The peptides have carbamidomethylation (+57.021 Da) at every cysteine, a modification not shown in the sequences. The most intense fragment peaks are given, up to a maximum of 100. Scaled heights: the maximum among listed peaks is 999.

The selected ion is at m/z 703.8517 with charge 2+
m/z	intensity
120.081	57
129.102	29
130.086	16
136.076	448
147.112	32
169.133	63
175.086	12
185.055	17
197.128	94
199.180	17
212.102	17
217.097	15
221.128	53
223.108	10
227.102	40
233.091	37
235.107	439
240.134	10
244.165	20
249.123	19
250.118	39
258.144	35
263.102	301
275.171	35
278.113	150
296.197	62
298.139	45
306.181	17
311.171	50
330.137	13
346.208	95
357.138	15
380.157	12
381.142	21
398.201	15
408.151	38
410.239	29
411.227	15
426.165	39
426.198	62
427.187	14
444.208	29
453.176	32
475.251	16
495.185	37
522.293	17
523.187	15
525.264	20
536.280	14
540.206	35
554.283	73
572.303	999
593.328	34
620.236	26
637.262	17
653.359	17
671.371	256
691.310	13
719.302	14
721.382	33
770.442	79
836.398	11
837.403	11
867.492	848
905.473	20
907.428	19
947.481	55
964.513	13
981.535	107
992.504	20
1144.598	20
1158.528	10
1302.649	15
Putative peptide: DFYNPVVPEAQK
How sure: 0.99
Mods: none; Elemental formula: C65H95N15O20; Precursor mass error: +0.8 ppm; Matched intensity: 86%; Bond coverage: 10 of 11; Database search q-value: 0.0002
What each peak is:
572.303 → y5
867.492 → y8
136.076 → imm. Y
235.107 → a2
263.102 → b2
671.371 → y6
278.113 → int YN
981.535 → y9
346.208 → y3
197.128 → int PV
770.442 → y7
169.133 → int PV-CO
426.198 → int PEAQ
296.197 → int PVV
120.081 → imm. F
311.171 → int NPV
298.139 → int PEA
227.102 → int PE
426.165 → b3
250.118 → int YN-CO
408.151 → b3-H2O
275.171 → y2
540.206 → b4
258.144 → y2-NH3
593.328 → int PVVPEA
147.112 → y1
410.239 → int NPVV
129.102 → y1-H2O
620.236 → b5-NH3
1144.598 → y10
653.359 → y6-H2O
212.102 → int NP
522.293 → int PVVPE
637.262 → b5
130.086 → y1-NH3
475.251 → y4
523.187 → b4-NH3
719.302 → b6-NH3
964.513 → y9-NH3

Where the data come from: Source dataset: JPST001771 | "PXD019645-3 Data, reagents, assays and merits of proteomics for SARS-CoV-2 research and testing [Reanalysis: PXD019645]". The digestion used trypsin. Which instrument? Orbitrap Fusion Lumos.